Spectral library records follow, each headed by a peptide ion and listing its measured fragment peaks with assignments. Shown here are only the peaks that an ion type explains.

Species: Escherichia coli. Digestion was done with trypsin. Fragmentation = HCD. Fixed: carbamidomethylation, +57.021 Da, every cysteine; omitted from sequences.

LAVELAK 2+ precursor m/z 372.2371
129.1022	36	y1-H2O
130.0865	26	y1-NH3
143.1180	25	int. AV-CO
147.1127	43	y1
157.1336	98	a2
171.1130	37	int. AV
185.1282	56	b2
200.1389	11	y2-H2O
201.1234	21	y2-NH3
215.1387	10	int. EL-CO
218.1499	77	y2
229.1178	58	int. VE
243.1339	12	int. EL
296.1596	3	int. ELA-H2O
300.1550	61	int. AVE
314.1696	9	int. ELA
331.2339	64	y3
342.2023	34	int. VEL
385.2451	10	a4
413.2383	29	b4
442.2682	26	y4-H2O
460.2770	49	y4
559.3452	82	y5
630.3818	100	y6
Estimated probability: 99%

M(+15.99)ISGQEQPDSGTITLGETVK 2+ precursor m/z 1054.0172
197.1287	8	b2-CH4SO
233.1315	24	a2
246.1804	3	y2
258.1086	3	int. QE
261.1266	21	b2
273.1199	3	int. SGQ
347.2286	4	y3
348.1573	12	b3
402.1587	9	int. SGQE
533.2900	15	y5
646.3727	10	y6
659.3506	3	y13++
662.2760	10	b6
747.4298	18	y7
790.3320	4	b7
860.5045	4	y8
961.5473	4	y9
1018.5591	10	y10
1105.6108	16	y11
1299.6581	11	y13-H2O
1317.6868	100	y13
1427.7245	4	y14-H2O
1428.6938	12	y14-NH3
1445.7435	4	y14
1574.7581	9	b15
1759.8555	4	y17
Estimated probability: 99%

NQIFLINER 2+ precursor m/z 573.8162
120.0813	27	Imm-F
175.1191	22	y1
226.0824	36	b2-NH3
243.1084	53	b2
356.1917	16	b3
418.2034	8	y3
531.2889	27	y4
644.3720	32	y5
791.4390	100	y6
904.5282	56	y7
Estimated probability: 99%

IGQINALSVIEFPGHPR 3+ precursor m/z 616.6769
120.0810	24	Imm-F
158.0921	11	y1-NH3
159.1138	4	int. SV-CO
171.1126	7	b2
175.1190	31	y1
186.0878	19	int. GQ
187.1074	5	int. SV
201.1232	20	int. LS
205.1180	3	y3++
215.1398	4	int. IE-CO
228.1344	6	int. IN
243.1342	9	int. IE
255.1456	6	y2-NH3
272.1722	25	y2
282.1553	22	y5++
292.1400	9	int. PGH
299.1712	41	b3
355.6909	5	y6++
409.2309	5	y3
412.2559	5	b4
466.2518	13	y4
509.2740	4	b5-NH3
546.2761	8	y5-NH3
563.3052	100	y5
580.3140	8	b6-NH3
597.3375	8	b6
710.3736	52	y6
779.4376	5	b8-H2O
821.4119	5	y7-H2O
839.4149	59	y7
878.5084	5	b9-H2O
896.5182	4	b9
952.5002	47	y8
1051.5662	16	y9
1138.6007	38	y10
1251.6794	11	y11
Estimated probability: 99%

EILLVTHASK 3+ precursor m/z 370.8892
129.1025	78	y1-H2O
130.0865	52	y1-NH3
147.1125	52	y1
215.1385	66	a2
221.6238	10	y4++
234.1434	9	y2
272.1475	21	y5++
305.1808	36	y3
310.1486	32	int. THA
320.1725	7	int. VTH-H2O
321.6815	29	y6++
338.1802	8	int. VTH
378.2240	10	y7++
397.1822	19	int. THAS
409.2178	11	int. VTHA
442.2393	37	y4
525.2787	7	y5-H2O
543.2889	100	y5
624.3382	7	y6-H2O
642.3568	80	y6
755.4344	23	y7
Estimated probability: 99%

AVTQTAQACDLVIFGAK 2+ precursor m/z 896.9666
120.0813	6	Imm-F
129.1022	19	y1-H2O
130.0864	7	y1-NH3
143.1178	50	a2
147.1127	17	y1
171.1125	52	b2
201.1231	12	y2-NH3
212.1031	20	int. TQ-H2O
230.1132	92	int. TQ
254.1503	20	b3-H2O
272.1606	19	b3
275.1707	49	y3
301.1497	11	int. QTA
313.1500	36	int. TQT-H2O
328.1861	6	int. DLV
331.1599	19	int. TQT
382.2082	11	b4-H2O
389.1479	16	int. CDL
402.1986	6	int. TQTA
422.2392	100	y4
460.1865	12	int. ACDL
483.2583	11	b5-H2O
488.2162	14	int. CDLV
501.2625	14	b5
535.3237	84	y5
554.2893	14	b6-H2O
634.3901	29	y6
747.4750	29	y7
752.3776	11	y14-H2O++
861.4357	33	y16++
862.5002	26	y8
1022.5282	59	y9
1093.5703	87	y10
1203.6094	14	y11-H2O
1204.6071	39	y11-NH3
1221.6217	56	y11
1292.6650	77	y12
1393.7101	57	y13
1622.8058	6	y15
Estimated probability: 99%